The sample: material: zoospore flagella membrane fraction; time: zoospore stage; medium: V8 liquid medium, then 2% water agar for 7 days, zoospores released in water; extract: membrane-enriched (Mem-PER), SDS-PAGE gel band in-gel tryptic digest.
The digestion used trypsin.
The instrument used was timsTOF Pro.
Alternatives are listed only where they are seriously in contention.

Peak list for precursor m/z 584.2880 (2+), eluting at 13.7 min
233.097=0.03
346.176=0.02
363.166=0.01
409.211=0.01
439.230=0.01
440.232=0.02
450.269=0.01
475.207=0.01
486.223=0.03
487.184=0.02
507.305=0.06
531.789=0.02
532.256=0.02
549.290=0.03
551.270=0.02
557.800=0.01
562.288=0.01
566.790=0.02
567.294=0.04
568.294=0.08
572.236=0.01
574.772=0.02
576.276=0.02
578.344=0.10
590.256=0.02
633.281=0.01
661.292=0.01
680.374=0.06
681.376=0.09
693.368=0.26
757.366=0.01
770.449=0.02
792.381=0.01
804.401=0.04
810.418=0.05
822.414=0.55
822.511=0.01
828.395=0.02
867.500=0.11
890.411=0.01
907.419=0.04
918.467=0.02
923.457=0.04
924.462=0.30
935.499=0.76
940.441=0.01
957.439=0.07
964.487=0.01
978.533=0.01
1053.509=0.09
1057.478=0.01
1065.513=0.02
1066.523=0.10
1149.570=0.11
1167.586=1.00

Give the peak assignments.
p 1167.59
y8 935.50
y7 822.41
y6 693.37
y5 578.34
y9 1066.52
y4 507.31
y7-H2O 804.40
b2 233.10
b3 346.18
y8-NH3 918.47
b5 590.26
b5-H2O 572.24
b6 661.29

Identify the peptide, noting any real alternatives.
TMIEDAGFKR
Certainty: probable

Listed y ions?
y4, y5, y6, y7, y8 and y9.

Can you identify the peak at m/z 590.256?
The peak at m/z 590.256 is assigned to b5, which represents the first 5 residues (TMIED), charge 1+.